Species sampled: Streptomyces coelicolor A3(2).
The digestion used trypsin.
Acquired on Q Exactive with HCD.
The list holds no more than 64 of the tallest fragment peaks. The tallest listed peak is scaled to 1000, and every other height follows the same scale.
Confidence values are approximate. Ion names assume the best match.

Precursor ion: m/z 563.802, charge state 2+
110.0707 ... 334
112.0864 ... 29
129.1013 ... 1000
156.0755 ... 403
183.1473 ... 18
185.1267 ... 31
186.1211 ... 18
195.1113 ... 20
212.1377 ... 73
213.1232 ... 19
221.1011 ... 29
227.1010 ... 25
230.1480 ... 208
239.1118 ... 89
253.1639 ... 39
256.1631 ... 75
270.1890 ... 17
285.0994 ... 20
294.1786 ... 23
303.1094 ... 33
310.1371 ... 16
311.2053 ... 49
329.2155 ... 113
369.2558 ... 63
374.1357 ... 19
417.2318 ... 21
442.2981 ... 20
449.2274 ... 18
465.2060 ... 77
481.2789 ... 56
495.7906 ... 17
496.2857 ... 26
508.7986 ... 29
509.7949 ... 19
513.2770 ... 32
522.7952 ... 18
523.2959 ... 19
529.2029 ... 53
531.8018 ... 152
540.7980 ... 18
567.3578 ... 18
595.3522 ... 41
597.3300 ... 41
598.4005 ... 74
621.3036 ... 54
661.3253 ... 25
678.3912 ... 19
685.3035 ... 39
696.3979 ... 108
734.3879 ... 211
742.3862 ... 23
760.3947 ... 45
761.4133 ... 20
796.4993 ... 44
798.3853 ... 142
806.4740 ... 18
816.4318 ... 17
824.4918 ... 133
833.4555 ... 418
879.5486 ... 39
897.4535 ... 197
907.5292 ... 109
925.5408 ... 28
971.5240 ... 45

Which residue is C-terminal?
The residue is histidine (H).

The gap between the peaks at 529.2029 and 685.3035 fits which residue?
Spacing 156.1006 -> arginine (R), residue mass 156.1011.

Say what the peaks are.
[(156.0755, "y1"), (303.1094, "y2"), (529.2029, "y4"), (685.3035, "y5"), (798.3853, "y6"), (897.4535, "y7"), (449.2274, "y7++"), (513.2770, "y8++"), (230.1480, "b2"), (329.2155, "b3"), (442.2981, "b4"), (598.4005, "b5"), (824.4918, "b7"), (971.5240, "b8"), (239.1118, "y2-CH4SO"), (285.0994, "y2-H2O"), (465.2060, "y4-CH4SO"), (621.3036, "y5-CH4SO"), (734.3879, "y6-CH4SO"), (833.4555, "y7-CH4SO"), (417.2318, "y7-CH4SO++"), (481.2789, "y8-CH4SO++"), (212.1377, "b2-H2O"), (213.1232, "b2-NH3"), (311.2053, "b3-H2O"), (806.4740, "b7-H2O"), (907.5292, "b8-CH4SO"), (796.4993, "a7"), (531.8018, "p-CH4SO++"), (369.2558, "VLR internal"), (374.1357, "PEM(ox) internal"), (496.2857, "LRPE internal"), (110.0707, "imm. H"), (112.0864, "imm. R-NH3")]

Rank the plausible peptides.
TKVLRPEM(ox)H
P(correct): 99%
Alternative assignments: none